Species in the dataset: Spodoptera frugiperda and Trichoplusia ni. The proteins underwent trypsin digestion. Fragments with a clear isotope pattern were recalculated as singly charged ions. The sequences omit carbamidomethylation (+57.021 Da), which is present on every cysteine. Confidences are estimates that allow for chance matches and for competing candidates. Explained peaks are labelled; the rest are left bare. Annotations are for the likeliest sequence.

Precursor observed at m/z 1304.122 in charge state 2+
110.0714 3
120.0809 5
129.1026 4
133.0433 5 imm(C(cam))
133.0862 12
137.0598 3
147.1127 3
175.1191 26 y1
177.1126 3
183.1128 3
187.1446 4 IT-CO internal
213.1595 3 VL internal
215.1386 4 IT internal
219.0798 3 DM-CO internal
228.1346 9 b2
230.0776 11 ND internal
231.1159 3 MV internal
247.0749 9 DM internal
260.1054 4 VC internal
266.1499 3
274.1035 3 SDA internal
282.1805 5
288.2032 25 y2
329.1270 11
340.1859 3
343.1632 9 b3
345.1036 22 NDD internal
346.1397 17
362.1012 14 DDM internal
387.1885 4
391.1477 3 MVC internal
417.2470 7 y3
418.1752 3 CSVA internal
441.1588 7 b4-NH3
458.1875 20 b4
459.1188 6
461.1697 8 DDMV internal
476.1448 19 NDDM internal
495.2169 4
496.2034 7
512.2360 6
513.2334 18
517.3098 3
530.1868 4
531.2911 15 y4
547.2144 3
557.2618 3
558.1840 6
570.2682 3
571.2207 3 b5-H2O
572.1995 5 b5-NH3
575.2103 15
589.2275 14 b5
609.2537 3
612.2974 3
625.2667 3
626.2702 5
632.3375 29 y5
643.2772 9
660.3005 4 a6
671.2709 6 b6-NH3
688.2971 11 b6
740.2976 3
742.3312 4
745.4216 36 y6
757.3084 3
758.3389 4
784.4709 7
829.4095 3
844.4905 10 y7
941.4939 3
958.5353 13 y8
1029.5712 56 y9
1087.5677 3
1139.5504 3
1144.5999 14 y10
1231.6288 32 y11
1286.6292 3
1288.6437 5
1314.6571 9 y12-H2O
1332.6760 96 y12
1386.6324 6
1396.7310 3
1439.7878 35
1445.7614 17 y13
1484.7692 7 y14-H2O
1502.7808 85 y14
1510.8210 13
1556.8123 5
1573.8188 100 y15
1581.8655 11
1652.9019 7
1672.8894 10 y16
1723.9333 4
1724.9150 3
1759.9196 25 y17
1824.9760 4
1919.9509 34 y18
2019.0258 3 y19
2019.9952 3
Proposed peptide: LNDDMVCSVAGITSDANVLTNELR
Certainty: very high
Also possible: -
Chemical formula: C106H179N31O41S2
Monoisotopic mass: 2606.2316 Da
Matched intensity: 73%
Bond coverage: 22 of 23
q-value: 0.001
Order not fixed by the main ion series: L1-N2